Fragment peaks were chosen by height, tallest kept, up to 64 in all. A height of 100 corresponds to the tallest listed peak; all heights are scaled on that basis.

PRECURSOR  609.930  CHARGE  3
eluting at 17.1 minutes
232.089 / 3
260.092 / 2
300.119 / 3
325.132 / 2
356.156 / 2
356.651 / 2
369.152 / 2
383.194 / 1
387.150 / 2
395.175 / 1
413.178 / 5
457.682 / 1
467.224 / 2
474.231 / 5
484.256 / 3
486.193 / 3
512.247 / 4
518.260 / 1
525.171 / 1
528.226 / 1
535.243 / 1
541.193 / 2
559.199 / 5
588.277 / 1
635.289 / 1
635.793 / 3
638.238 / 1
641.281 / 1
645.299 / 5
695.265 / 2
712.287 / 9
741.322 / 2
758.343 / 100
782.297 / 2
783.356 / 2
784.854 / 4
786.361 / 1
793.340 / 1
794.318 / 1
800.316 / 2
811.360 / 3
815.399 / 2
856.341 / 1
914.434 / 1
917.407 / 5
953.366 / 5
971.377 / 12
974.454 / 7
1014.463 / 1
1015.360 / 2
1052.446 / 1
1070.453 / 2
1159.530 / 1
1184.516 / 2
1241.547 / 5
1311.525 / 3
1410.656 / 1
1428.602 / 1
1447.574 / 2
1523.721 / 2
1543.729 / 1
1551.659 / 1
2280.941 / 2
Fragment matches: 474.231 y4; 588.277 y5 +N; 645.299 y6 +G; 758.343 y7 +P[+15.9949]; 914.434 y9 +GV; 635.289 y13 2+; 784.854 y16 2+ +P[+15.9949]GE; 260.092 b3 +DGS; 559.199 b6 +P[+15.9949]GE; 800.316 b9 +P[+15.9949]GA; 971.377 b11 +NG; 1070.453 b12 +V; 741.322 y7-NH3; 1551.659 y16-NH3; 541.193 b6-H2O; 782.297 b9-H2O; 953.366 b11-H2O; 1052.446 b12-H2O; 232.089 a3; 300.119 int. P[+15.9949]GE; 356.156 int. P[+15.9949]GAN; 387.150 int. SP[+15.9949]GE; 413.178 int. P[+15.9949]GANG; 512.247 int. P[+15.9949]GANGV
Suggested sequence: DGSP[+15.9949]GEP[+15.9949]GANGVP[+15.9949]GNP[+15.9949]GER (confidence 0.70)

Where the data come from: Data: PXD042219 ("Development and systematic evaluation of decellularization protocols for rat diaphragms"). This one is from Rattus norvegicus. Digestion was done with trypsin. Spectra were acquired on impact II.